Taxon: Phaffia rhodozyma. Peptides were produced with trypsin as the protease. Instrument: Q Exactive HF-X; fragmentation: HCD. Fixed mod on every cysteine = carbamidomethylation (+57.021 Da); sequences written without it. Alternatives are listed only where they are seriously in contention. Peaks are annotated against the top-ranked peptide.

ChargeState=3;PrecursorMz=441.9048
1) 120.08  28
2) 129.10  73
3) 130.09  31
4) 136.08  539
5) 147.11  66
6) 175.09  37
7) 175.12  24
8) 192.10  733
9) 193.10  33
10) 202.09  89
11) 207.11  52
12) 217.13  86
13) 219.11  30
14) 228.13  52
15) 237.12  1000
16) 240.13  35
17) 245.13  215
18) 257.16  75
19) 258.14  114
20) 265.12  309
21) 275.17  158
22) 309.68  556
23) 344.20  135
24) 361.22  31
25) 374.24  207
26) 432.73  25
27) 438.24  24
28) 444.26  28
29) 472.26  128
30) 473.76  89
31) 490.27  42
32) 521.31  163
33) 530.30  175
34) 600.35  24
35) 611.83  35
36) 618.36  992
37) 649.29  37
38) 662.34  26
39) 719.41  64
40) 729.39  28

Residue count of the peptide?
11 residues.

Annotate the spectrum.
237.12 a2, 136.08 immonium Y, 265.12 b2, 530.30 y9^2, 473.76 y8^2, 611.83 y10^2, 438.24 y7^2, 175.12 y1

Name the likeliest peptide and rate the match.
TYLATVTENRR (98%)
Further peaks fit a co-eluting peptide: YTPFVQK (2+, m/z 441.74): 147.11 y1, 275.17 y2, 374.24 y3, 521.31 y4, 618.36 y5, 719.41 y6